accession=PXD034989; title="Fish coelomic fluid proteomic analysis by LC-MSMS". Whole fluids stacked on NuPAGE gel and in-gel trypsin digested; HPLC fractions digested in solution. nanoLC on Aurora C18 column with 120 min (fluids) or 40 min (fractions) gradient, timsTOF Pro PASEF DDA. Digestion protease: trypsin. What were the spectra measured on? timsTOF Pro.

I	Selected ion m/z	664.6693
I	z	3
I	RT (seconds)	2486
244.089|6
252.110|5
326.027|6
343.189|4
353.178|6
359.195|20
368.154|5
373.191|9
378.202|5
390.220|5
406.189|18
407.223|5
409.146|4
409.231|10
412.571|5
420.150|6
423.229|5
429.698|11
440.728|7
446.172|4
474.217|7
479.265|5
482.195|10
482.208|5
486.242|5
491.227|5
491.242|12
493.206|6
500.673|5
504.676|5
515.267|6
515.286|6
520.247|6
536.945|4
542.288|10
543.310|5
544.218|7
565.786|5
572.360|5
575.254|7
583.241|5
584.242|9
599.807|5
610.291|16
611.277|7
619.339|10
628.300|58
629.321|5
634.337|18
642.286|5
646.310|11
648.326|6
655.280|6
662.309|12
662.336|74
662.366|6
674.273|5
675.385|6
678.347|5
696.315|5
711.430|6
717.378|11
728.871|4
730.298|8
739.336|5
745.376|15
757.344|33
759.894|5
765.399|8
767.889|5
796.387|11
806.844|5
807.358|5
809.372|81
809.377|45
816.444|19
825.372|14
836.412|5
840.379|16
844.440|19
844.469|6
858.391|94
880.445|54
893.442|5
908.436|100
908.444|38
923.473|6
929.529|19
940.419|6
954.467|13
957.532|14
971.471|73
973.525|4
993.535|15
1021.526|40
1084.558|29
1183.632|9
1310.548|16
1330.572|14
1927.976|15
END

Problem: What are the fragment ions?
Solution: y4 (491.242) | y5 +H (628.300) | y6 +E (757.344) | y7 +T (858.391) | y7++ (429.698) | y8 +I (971.471) | y8++ (486.242) | y9 +I (1084.558) | y10 +V (1183.632) | b4 (515.267) | b5 +F (662.336) | b6 +M(ox) (809.377) | b7 +V (908.444) | b8 +I (1021.526) | y3-H2O (359.195) | y4-NH3 (474.217) | y5-H2O (610.291) | y5-NH3 (611.277) | y6-H2O (739.336) | y7-H2O (840.379) | b6-CH4SO (745.376) | b7-CH4SO (844.440) | b8-CH4SO (957.532) | a3 (390.220) | a7 (880.445) | a8 (993.535) | int TEH (368.154) | int TEHN (482.195) | int PFM(ox)V (491.227)

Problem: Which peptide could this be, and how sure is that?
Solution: FNRPFM(ox)VIITEHNTEK, 99%

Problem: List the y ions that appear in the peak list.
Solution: y4, y5, y6, y7, y8, y9 and y10.

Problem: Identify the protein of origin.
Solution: Thyroxine-binding globulin (LOC116062600, A0A8D0DAN3, Sander lucioperca), residues 405 to 420; the same sequence is also encoded elsewhere (other genes: 1).